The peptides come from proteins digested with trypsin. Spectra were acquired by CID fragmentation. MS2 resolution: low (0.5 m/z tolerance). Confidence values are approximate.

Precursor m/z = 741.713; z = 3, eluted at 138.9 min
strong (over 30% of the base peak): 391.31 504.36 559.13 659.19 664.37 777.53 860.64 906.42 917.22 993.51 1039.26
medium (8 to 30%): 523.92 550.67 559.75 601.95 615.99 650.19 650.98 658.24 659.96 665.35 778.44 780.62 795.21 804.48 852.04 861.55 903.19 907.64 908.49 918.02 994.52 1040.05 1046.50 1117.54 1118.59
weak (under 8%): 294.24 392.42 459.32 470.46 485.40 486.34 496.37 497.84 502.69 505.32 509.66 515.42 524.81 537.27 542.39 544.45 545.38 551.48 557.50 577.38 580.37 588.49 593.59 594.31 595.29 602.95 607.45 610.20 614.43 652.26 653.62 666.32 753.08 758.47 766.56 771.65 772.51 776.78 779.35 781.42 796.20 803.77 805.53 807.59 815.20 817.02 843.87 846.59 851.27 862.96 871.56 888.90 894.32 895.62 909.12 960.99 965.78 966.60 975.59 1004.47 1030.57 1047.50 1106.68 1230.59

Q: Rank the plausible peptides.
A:
- FHYENLLEALSEIC[Carbamidomethyl]LPFK (99%)

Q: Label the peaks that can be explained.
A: b15++ = 917.22; b14++ = 860.64; y6 = 777.53; y5 = 664.37; y8 = 993.51; b11++ = 659.19; y3 = 391.31; b9++ = 559.13; y4 = 504.36; b17++ = 1039.26; y7 = 906.42; b10++ = 615.99; b13++ = 780.62; b9 = 1117.54; y6 iso1 = 778.44; y8 iso1 = 994.52; b8++ = 523.92; y5 iso1 = 665.35; b6 = 804.48; b9 iso1 = 1118.59; b8 = 1046.50; y9 = 1106.68; b10 = 1230.59; y4 iso1 = 505.32; b6 iso1 = 805.53; y3 iso1 = 392.42; b8 iso1 = 1047.50; y2 = 294.24; b4 = 577.38

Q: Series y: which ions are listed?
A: y2, y3, y4, y5, y6, y7, y8 and y9.

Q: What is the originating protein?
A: Cell division inhibitor SULA (sulA, Q6ML18, Bdellovibrio bacteriovorus), residues 283 to 300.

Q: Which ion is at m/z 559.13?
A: You are looking at b9++ at m/z 559.13, which corresponds to the first 9 residues (FHYENLLEA), charge 2+.

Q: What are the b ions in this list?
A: b4, b6, b8, b9, b10, b11, b13, b14, b15 and b17.